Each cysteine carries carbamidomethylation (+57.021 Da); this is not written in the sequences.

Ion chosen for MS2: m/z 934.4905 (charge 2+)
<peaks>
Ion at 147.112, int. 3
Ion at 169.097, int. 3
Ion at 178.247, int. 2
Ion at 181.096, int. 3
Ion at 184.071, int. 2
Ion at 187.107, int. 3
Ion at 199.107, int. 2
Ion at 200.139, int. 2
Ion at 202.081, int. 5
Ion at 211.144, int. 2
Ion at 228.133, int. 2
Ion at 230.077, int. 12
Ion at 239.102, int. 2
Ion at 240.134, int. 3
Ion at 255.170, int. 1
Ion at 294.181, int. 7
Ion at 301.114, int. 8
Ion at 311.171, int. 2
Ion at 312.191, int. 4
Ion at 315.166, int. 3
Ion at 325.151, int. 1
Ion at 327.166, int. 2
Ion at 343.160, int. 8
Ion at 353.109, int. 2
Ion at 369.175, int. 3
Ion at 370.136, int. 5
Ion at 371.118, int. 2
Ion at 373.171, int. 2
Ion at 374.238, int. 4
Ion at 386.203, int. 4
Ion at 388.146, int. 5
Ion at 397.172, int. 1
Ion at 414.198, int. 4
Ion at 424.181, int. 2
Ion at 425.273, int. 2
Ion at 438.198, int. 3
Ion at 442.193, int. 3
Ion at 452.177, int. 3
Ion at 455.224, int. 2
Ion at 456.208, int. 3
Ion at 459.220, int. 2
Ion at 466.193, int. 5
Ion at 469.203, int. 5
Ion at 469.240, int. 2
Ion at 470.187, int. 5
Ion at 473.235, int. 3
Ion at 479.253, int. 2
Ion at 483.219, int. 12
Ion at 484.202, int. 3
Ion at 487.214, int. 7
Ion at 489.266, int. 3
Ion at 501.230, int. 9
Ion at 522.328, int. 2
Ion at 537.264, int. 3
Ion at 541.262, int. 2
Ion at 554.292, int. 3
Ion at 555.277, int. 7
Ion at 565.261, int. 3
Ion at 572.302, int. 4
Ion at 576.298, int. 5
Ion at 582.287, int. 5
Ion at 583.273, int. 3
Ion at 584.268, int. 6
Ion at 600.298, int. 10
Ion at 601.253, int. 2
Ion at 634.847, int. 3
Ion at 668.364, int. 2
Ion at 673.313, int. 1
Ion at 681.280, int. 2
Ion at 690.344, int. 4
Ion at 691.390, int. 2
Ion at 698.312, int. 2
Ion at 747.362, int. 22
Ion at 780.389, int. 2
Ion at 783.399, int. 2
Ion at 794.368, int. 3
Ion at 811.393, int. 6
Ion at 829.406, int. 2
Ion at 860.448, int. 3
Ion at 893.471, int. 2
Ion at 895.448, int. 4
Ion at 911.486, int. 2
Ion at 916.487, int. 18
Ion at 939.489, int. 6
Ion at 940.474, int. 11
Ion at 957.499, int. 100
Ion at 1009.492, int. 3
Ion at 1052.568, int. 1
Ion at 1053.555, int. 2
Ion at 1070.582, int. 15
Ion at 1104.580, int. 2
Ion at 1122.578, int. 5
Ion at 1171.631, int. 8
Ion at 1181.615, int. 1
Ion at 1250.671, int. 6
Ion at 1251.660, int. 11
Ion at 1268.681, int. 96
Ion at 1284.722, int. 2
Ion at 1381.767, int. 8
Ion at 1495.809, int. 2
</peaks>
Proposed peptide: VSAN(deam)NLPTLPIGNSDNLK (0.98)
Theoretical neutral mass: 1866.9687 Da; Precursor neutral mass: 1866.966 Da; Stretches of unproven order: V1-S2, A3-N4, N16-L17
Fragment annotation:
- 147.112: y1 +K
- 374.238: y3 +NL
- 489.266: y4 +D
- 576.298: y5 +S
- 690.344: y6 +N
- 747.362: y7 +G
- 860.448: y8 +I
- 957.499: y9 +P
- 479.253: y9^2+
- 1070.582: y10 +L
- 1171.631: y11 +T
- 1268.681: y12 +P
- 634.847: y12^2+
- 1381.767: y13 +L
- 691.390: y13^2+
- 1495.809: y14 +N
- 187.107: b2 +VS
- 373.171: b4 +AN(deam)
- 487.214: b5 +N
- 600.298: b6 +L
- 911.486: b9 +PTL
- 673.313: y6-NH3
- 939.489: y9-H2O
- 940.474: y9-NH3
- 1052.568: y10-H2O
- 1053.555: y10-NH3
- 1250.671: y12-H2O
- 1251.660: y12-NH3
- 169.097: b2-H2O
- 240.134: b3-H2O
- 469.203: b5-H2O
- 470.187: b5-NH3
- 582.287: b6-H2O
- 583.273: b6-NH3
- 780.389: b8-H2O
- 893.471: b9-H2O
- 459.220: a5
- 572.302: a6
- 181.096: internal PT-H2O
- 184.071: internal NS-H2O
- 199.107: internal PT
- 200.139: internal NL-CO
- 202.081: internal NS
- 211.144: internal LP
- 228.133: internal NL
- 230.077: internal N(deam)N
- 294.181: internal LPT-H2O
- 301.114: internal AN(deam)N
- 312.191: internal LPT
- 343.160: internal N(deam)NL
- 388.146: internal SAN(deam)N
- 414.198: internal AN(deam)NL
- 425.273: internal LPTL
- 469.240: internal PIGNS
- 522.328: internal PTLPI
- 584.268: internal PIGNSD

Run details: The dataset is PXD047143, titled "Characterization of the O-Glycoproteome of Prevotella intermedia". The analysed material came from Prevotella intermedia ATCC 25611 = DSM 20706. Recorded for this sample: strain: ATCC 25611. Proteins were digested with trypsin. Note that the instrument was Orbitrap Fusion Lumos.